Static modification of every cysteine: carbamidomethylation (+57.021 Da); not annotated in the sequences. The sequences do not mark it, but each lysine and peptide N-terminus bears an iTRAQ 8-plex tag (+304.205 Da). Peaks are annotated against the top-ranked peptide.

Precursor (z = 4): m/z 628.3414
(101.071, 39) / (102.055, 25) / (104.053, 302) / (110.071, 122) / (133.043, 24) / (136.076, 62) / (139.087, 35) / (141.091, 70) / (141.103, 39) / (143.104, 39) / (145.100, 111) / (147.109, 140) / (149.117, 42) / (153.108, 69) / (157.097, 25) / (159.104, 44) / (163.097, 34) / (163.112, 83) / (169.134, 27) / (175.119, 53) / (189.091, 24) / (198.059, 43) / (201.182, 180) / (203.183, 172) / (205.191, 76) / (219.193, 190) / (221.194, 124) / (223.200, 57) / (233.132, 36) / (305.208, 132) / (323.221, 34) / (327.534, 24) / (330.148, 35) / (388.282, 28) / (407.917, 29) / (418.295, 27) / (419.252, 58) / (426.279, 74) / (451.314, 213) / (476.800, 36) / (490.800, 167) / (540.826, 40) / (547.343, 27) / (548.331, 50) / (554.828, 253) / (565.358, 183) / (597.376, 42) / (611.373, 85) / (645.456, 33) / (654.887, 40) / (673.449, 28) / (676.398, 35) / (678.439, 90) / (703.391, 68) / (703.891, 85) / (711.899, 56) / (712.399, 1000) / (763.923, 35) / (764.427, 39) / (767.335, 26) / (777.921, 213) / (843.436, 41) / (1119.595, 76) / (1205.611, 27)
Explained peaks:
451.314,y1+ +K
565.358,y2+ +N
678.439,y3+ +L
419.252,b1+ +N
426.279,b2++ +K
490.800,b3++ +E
554.828,b4++ +Q
611.373,b5++ +L
654.887,b6++ +S
712.399,b7++ +D
777.921,b8++ +M
843.436,b9++ +M
547.343,y2-H2O+
548.331,y2-NH3+
703.391,b7-H2O++
703.891,b7-NH3++
101.071,imm Q
102.055,imm E
104.053,imm M
305.208,tag ion
What it could be:
- NKEQLSDMMM(ox)LNK, 0.75
- NKEQLSDMM(ox)MLNK, 0.20
Localization is not certain.
Precursor neutral mass: 2509.336 Da

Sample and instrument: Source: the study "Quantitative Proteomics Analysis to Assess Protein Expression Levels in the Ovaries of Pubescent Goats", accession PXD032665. Sample source (organism): Capra hircus. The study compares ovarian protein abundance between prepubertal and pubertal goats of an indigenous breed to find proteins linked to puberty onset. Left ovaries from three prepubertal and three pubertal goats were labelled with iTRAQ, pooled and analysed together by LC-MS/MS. Conditions of this sample: strain: Anhui white goat; material: ovary; itraq mix: prepubertal and pubertal ovaries. The digesting enzyme was trypsin. Data acquired on Q Exactive HF.